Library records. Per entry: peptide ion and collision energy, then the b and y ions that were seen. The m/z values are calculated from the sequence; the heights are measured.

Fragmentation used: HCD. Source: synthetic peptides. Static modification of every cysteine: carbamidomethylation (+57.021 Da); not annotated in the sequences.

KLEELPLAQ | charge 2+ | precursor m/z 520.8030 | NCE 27
147.076/100 [y1]
218.114/56 [y2]
242.186/2 [b2]
331.198/1 [y3]
355.708/15 [b6++]
371.229/3 [b3]
412.250/3 [b7++]
428.250/29 [y4]
447.768/4 [b8++]
500.271/4 [b4]
541.334/4 [y5]
613.356/36 [b5]
710.408/7 [b6]
823.492/64 [b7]
894.529/71 [b8]

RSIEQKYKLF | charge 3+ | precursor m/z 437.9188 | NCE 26
166.086/75 [y1]
243.637/2 [b4++]
244.140/3 [b2]
279.170/13 [y2]
285.668/2 [y4++]
307.666/1 [b5++]
349.715/7 [y5++]
357.224/33 [b3]
371.714/2 [b6++]
407.265/9 [y3]
413.745/20 [y6++]
453.246/8 [b7++]
486.267/100 [b4]
517.293/46 [b8++]
570.329/40 [y4]
573.835/90 [b9++]
614.326/36 [b5]
698.424/20 [y5]
742.421/9 [b6]
826.482/4 [y6]
905.484/8 [b7]

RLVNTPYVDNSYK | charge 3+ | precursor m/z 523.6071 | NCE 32
147.113/11 [y1]
242.156/2 [b4++]
270.192/12 [b2]
292.679/5 [b5++]
310.176/11 [y2]
363.177/3 [y6++]
369.261/33 [b3]
397.208/10 [y3]
483.304/93 [b4]
493.235/44 [y8++]
511.251/25 [y4]
529.785/2 [b9++]
584.352/100 [b5]
626.278/65 [y5]
725.346/96 [y6]
844.468/18 [b7]
888.410/70 [y7]
985.463/52 [y8]

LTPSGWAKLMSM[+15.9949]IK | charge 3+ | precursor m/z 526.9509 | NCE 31
147.113/6 [y1]
215.139/32 [b2]
260.197/4 [y2]
407.232/1 [y3]
456.245/29 [b5]
469.264/1 [y8++]
494.264/7 [y4]
562.304/2 [y9++]
590.815/11 [y10++]
625.305/14 [y5]
634.331/30 [y11++]
682.857/100 [y12++]
733.381/7 [y13++]
738.389/14 [y6]
866.484/5 [y7]
937.521/5 [y8]

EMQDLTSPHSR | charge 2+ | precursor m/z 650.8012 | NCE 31
175.119/10 [y1]
261.090/6 [b2]
262.151/11 [y2]
342.675/2 [y6++]
389.149/5 [b3]
399.210/10 [y3]
456.730/1 [y8++]
496.263/64 [y4]
504.176/9 [b4]
520.760/9 [y9++]
583.295/60 [y5]
586.280/5 [y10++]
617.260/1 [b5]
684.342/100 [y6]
797.426/42 [y7]
912.453/64 [y8]
1039.451/1 [b9]
1040.512/32 [y9]

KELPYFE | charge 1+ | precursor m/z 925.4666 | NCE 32
148.060/4 [y1]
258.145/9 [b2]
295.129/59 [y2]
371.229/40 [b3]
458.192/10 [y3]
468.282/4 [b4]
555.245/100 [y4]
631.345/8 [b5]
668.329/27 [y5]
778.413/14 [b6]

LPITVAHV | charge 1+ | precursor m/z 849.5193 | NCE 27
211.144/17 [b2]
255.145/100 [y2]
324.228/9 [b3]
326.182/85 [y3]
425.251/35 [y4]
524.344/43 [b5]
526.298/63 [y5]
595.381/94 [b6]
639.382/8 [y6]
732.440/96 [b7]
736.435/22 [y7]

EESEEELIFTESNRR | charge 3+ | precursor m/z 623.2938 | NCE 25
259.092/10 [b2]
346.124/2 [b3]
381.696/4 [y6++]
455.230/25 [y7++]
511.773/23 [y8++]
568.315/28 [y9++]
632.836/56 [y10++]
697.357/98 [y11++]
761.878/27 [y12++]
762.385/19 [y6]
805.394/100 [y13++]
869.916/5 [y14++]

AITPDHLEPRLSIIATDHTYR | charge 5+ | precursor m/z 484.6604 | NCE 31
175.119/10 [y1]
185.128/28 [b2]
286.176/4 [b3]
288.648/32 [y4++]
338.182/11 [y2]
346.162/8 [y5++]
396.685/11 [y6++]
432.204/10 [y7++]
439.230/35 [y3]
488.746/5 [y8++]
514.951/100 [y13+++]
545.288/3 [y9++]
557.965/8 [y14+++]
576.289/27 [y4]
595.660/16 [y15+++]
615.335/1 [b17+++]
622.343/3 [b11++]
641.346/42 [y16+++]
645.346/1 [y11++]
679.689/23 [y17+++]
691.316/15 [y5]
712.039/13 [y18+++]
722.401/8 [b13++]
723.397/3 [y12++]
749.059/1 [b20+++]
771.923/13 [y13++]
792.363/13 [y6]
836.444/6 [y14++]
863.401/13 [y7]
892.986/9 [y15++]
961.516/2 [y16++]
976.485/3 [y8]
1019.029/1 [y17++]

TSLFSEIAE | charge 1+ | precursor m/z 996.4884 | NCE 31
148.060/13 [y1]
189.087/24 [b2]
219.098/33 [y2]
302.171/100 [b3]
332.182/18 [y3]
449.239/71 [b4]
461.224/7 [y4]
536.271/20 [b5]
548.256/13 [y5]
665.314/65 [b6]
695.325/4 [y6]
778.398/22 [b7]
849.435/5 [b8]

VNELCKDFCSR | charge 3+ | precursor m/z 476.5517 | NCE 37
175.119/17 [y1]
214.119/15 [b2]
262.151/16 [y2]
343.161/5 [b3]
406.690/11 [y6++]
422.182/28 [y3]
486.705/35 [y7++]
543.247/9 [y8++]
569.250/85 [y4]
607.768/5 [y9++]
664.790/5 [y10++]
684.277/100 [y5]
812.372/52 [y6]
972.403/49 [y7]
1085.487/14 [y8]

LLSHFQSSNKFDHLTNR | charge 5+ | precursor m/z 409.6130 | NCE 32
175.119/22 [y1]
227.175/4 [b2]
252.150/4 [y4++]
289.162/14 [y2]
320.680/20 [y5++]
378.193/9 [y6++]
390.210/100 [y3]
451.728/16 [y7++]
503.294/58 [y4]
507.754/3 [b9++]
514.588/2 [b13+++]
515.775/16 [y8++]
531.930/2 [y13+++]
572.797/8 [y9++]
577.617/7 [y14+++]
606.627/3 [y15+++]
616.313/6 [y10++]
640.353/38 [y5]
659.829/19 [y11++]
723.858/4 [y12++]
755.379/26 [y6]
797.392/9 [y13++]
902.448/21 [y7]
1030.543/3 [y8]
1144.586/2 [y9]
1231.618/2 [y10]
1318.650/2 [y11]

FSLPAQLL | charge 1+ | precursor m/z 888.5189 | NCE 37
132.102/100 [y1]
235.108/53 [b2]
245.186/39 [y2]
348.192/16 [b3]
373.245/18 [y3]
444.282/4 [y4]
445.245/10 [b4]
516.282/6 [b5]
541.334/54 [y5]
644.340/5 [b6]
654.419/5 [y6]

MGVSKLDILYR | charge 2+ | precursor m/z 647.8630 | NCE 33
175.119/22 [y1]
189.069/53 [b2]
288.138/22 [b3]
338.182/11 [y2]
375.170/13 [b4]
451.266/15 [y3]
460.782/15 [y7++]
503.265/6 [b5]
504.298/36 [y8++]
553.832/14 [y9++]
564.350/49 [y4]
582.343/42 [y10++]
616.349/11 [b6]
679.377/63 [y5]
731.376/10 [b7]
792.461/100 [y6]
844.460/4 [b8]
920.556/33 [y7]
957.544/3 [b9]
1007.588/73 [y8]
1106.657/4 [y9]
1120.607/2 [b10]
1163.678/13 [y10]